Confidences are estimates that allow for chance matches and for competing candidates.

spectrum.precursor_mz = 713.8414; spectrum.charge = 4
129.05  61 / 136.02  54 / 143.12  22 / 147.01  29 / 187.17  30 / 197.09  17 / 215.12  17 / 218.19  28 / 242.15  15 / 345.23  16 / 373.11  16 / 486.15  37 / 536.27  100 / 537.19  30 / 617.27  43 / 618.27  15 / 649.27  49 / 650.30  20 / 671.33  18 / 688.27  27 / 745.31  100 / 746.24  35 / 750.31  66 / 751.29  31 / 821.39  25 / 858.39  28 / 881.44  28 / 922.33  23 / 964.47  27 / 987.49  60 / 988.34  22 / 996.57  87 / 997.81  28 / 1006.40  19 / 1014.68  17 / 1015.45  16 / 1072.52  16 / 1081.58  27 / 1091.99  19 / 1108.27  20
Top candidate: unknown
Measured neutral mass: 2851.336 Da

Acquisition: The sample originates from Xenopus laevis. Sample details: material: egg extract; extract: biotinylated H3.3 N-terminal tail peptide pull-down, streptavidin beads. Cleaved with trypsin. The instrument in this experiment was Orbitrap Fusion; ions were fragmented by HCD. Fragment masses are of low resolution, good to about 0.5 m/z.